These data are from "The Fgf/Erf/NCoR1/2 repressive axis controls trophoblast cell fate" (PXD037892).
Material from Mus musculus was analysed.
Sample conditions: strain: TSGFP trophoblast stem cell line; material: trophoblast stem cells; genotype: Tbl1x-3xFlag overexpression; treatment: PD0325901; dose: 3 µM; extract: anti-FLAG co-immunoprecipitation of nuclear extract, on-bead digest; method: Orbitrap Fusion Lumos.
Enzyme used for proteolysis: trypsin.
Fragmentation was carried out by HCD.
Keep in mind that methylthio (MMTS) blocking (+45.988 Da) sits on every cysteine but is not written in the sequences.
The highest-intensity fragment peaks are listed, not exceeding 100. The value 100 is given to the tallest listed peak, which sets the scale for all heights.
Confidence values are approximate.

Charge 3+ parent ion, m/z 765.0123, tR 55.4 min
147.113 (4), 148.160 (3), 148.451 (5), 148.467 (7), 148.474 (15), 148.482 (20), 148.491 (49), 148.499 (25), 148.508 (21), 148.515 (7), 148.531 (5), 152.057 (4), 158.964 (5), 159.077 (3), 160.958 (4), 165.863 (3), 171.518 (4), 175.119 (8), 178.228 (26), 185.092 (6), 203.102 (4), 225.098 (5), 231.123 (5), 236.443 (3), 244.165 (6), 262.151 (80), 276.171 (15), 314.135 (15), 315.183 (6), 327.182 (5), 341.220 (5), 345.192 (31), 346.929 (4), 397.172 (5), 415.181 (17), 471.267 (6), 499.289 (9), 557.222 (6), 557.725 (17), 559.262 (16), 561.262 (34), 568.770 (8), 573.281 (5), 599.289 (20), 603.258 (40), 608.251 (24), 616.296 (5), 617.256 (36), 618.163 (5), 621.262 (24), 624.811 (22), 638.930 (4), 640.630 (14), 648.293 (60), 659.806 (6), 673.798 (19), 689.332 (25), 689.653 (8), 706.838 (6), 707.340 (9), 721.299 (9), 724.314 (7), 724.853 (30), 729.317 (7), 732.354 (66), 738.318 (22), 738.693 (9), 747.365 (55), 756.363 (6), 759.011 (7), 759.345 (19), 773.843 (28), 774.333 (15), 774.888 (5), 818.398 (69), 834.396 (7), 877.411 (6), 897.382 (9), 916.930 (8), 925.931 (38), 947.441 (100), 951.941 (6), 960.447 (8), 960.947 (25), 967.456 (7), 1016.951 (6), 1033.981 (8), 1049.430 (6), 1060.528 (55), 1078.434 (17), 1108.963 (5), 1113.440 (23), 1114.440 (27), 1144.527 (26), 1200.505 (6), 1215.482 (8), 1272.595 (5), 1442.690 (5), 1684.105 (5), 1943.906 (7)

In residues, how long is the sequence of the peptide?
Peptide length = 21 residues.

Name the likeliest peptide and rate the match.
{"KFS(ph)PSHSSASHLEAVSPSDSR": "strong, 95%"}

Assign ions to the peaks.
159.077,internal SA
175.119,y1
185.092,internal PS
225.098,internal SH
262.151,y2
276.171,b2
345.192,b3-H3PO4
561.262,y5
599.289,y11++
608.251,b11-H2O++
617.256,b11++
624.811,b12-H3PO4++
648.293,y6
673.798,b12++
689.332,b13-H3PO4++
724.853,b14-H3PO4++
729.317,b13-H2O++
732.354,precursor-H3PO4+++
738.318,b13++
747.365,y7
756.363,y15-H2O++
759.011,precursor-H2O+++
759.345,precursor-NH3+++
773.843,b14++
818.398,y8
877.411,y17++
916.930,y18-H2O++
925.931,y18++
947.441,y9
960.447,y19-H3PO4++
967.456,b19-H3PO4++
1033.981,y20-H3PO4++
1060.528,y10
1078.434,b10-H2O
1215.482,b11-H2O
1442.690,y14